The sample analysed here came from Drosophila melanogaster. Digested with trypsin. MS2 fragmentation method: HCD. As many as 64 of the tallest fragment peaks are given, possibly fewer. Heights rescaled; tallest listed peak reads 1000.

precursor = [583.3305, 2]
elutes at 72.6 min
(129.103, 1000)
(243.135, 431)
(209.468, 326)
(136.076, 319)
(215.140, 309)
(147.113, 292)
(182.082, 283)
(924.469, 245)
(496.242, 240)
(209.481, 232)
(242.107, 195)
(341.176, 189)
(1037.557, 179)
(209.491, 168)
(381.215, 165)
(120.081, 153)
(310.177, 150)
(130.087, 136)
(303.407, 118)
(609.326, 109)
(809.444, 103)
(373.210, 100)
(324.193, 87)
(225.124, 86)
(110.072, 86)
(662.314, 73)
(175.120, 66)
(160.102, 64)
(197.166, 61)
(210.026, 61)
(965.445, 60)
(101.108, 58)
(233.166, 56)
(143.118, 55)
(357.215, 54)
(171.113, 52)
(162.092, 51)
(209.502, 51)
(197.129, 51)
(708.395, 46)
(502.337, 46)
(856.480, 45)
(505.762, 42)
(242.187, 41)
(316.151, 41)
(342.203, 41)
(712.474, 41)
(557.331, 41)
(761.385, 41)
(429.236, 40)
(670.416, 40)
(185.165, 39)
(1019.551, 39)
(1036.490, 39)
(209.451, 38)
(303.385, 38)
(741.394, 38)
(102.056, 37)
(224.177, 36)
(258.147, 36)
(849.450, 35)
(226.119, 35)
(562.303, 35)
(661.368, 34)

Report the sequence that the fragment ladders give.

The precursor ion at m/z 583.3305 carries charge 2+, so its neutral mass is 1164.646 Da.

From a start of water plus a proton (19.018), the y ions read from the C-terminal end:
y1 147.113: +128.095 = K
y2 310.177: +163.064 = Y
y3 381.215: +71.038 = A
y4 496.242: +115.027 = a gap consistent with D
y5 609.326: +113.084 = L/I
y6 708.395: +99.069 = V
y7 809.444: +101.049 = T
y8 924.469: +115.025 = D
y9 1037.557: +113.088 = L/I
Difference between MH+ and the last y ion: 128.10 = K

Series: b; read from: N-terminus; start: a proton (1.007):
b2 242.187: +241.180 = a gap consistent with K + L/I
b3 357.215: +115.028 = D
b5 557.331: +200.116 = a gap consistent with L/I + S, or T + V
b6 670.416: +113.085 = L/I
b? 856.480: +186.064 = a gap consistent with W, or A + D, or E + G
b? 1019.551: +163.071 = Y
From the last b ion to the whole peptide (MH+, less water): 128.09 = K

These steps get as far as KLDTVL(115.027 Da)AYK, leaving the gaps open. L stands for leucine or isoleucine, which have the same mass.

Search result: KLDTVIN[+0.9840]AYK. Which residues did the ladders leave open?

115.027 = N[+0.9840] (calculated 115.027)
Total: 1164.639 Da calculated, 1164.646 Da from the precursor.

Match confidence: 99%
Ion assignments: 101.108 [a1]; 129.103 [y1-H2O]; 130.087 [y1-NH3]; 136.076 [imm Y]; 147.113 [y1]; 224.177 [b2-H2O]; 242.187 [b2]; 310.177 [y2]; 316.151 [internal-DTV]; 357.215 [b3]; 381.215 [y3]; 429.236 [internal-LDTV]; 496.242 [y4]; 557.331 [b5]; 609.326 [y5]; 670.416 [b6]; 708.395 [y6]; 809.444 [y7]; 856.480 [b8]; 924.469 [y8]; 1019.551 [b9]; 1037.557 [y9]